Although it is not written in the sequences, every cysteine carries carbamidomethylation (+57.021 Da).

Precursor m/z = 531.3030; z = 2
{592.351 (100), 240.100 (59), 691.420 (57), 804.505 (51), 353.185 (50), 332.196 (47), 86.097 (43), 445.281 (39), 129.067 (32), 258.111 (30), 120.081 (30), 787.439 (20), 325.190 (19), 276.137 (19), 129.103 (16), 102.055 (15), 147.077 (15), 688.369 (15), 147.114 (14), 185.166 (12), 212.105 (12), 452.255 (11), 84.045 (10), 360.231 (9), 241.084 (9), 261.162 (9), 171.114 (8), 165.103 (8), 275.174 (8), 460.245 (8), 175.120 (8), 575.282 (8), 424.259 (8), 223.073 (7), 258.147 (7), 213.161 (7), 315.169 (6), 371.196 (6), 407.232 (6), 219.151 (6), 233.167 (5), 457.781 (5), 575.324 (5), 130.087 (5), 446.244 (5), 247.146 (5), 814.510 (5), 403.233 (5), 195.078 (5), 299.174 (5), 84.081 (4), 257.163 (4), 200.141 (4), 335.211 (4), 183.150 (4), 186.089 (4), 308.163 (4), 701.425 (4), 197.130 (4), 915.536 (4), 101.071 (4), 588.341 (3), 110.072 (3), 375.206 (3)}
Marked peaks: immonium E-H2O (84.045); immonium K-NH3 (84.081); immonium L/I (86.097); immonium Q (101.071); a1 (102.055); immonium F (120.081); y1-H2O (129.103); y1-NH3 (130.087); y1 (147.114); internal-LG (171.114); internal-LV-CO (185.166); internal-GQ (186.089); internal-LV (213.161); internal-VF-CO (219.151); internal-FL-CO (233.167); b2-H2O (240.100); b2-NH3 (241.084); internal-VF (247.146); y2-H2O (257.163); b2 (258.111); y2-NH3 (258.147); internal-FL (261.162); y2 (275.174); internal-LGQ (299.174); y3-NH3 (315.169); y3 (332.196); b3-H2O (353.185); internal-LVF (360.231); b3 (371.196); y4 (445.281); internal-FLGQ (446.244); b4-H2O (452.255); y5-NH3 (575.324); y5 (592.351); y6 (691.420); b7 (787.439); y7 (804.505); y8-NH3 (915.536)
Proposed peptide: EQLVFLGQK
Confidence: 99%
PTMs: none
Elemental formula: C49H80N12O14
Monoisotopic mass: 1060.5917 Da
Precursor mass error: -0.2 ppm
Matched intensity: 77%
Backbone bonds with an ion: 7 of 8
Neutral mass: 1060.591 Da

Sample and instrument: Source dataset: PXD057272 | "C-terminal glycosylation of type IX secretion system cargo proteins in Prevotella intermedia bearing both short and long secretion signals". The sample was sourced from Prevotella intermedia ATCC 25611 = DSM 20706. Sample details: strain: ATCC 25611; medium: brain-heart infusion and tryptic soy broth with hemin, vitamin K and cysteine; time: 24 h growth. Cleaved with trypsin. The data come from Orbitrap Fusion Lumos.